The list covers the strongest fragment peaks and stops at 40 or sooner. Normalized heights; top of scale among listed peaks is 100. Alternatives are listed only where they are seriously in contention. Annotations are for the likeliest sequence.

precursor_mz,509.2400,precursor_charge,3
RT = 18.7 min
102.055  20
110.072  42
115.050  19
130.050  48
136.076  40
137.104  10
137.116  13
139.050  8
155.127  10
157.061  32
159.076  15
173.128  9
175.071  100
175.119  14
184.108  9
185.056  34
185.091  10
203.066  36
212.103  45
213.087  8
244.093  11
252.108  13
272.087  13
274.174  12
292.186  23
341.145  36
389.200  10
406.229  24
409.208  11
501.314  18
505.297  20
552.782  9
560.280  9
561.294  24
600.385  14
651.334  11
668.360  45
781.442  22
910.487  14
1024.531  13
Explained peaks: 155.127 (y1); 292.186 (y2); 406.229 (y3); 505.297 (y4); 668.360 (y5); 781.442 (y6); 910.487 (y7); 1024.531 (y8); 561.294 (y9^2); 203.066 (b2); 137.116 (y1-H2O); 274.174 (y2-H2O); 389.200 (y3-NH3); 651.334 (y5-NH3); 552.782 (y9-NH3^2); 185.056 (b2-H2O); 272.087 (b3-H2O); 175.071 (a2); 184.108 (internal PN-CO); 185.091 (internal DP-CO); 212.103 (internal PN); 213.087 (internal DP); 244.093 (internal NE); 252.108 (internal NH); 341.145 (internal PNE); 102.055 (Imm-E); 110.072 (Imm-H); 136.076 (Imm-Y)
Possible identities:
1. DSSDPNELYVNHK[+8.0142] 99%
Modified residues: a heavy SILAC label on K13; Precursor mass error: +3.0 ppm; Share of listed intensity explained: 76%; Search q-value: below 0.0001; Residues the ladder does not order: D1-S2, S3-D4

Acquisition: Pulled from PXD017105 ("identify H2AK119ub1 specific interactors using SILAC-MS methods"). The sample was obtained from Homo sapiens. The study seeks nuclear proteins that bind specifically to nucleosomes carrying H2A lysine 119 monoubiquitination. Immobilised unmodified H2A or H2AK119ub1 mononucleosomes were incubated with SILAC light or heavy 293T nuclear extracts, and the pull-downs were combined and analysed in forward and label-swapped reverse experiments, each in duplicate. Recorded for this sample: strain: HEK293T; material: nuclear extract pull-down; extract: mononucleosome pull-down, in-gel digest; bait: H2AK119ub1 mononucleosome and unmodified H2A mononucleosome mixed. Digestion: trypsin. Instrument: Q Exactive; fragmentation: HCD.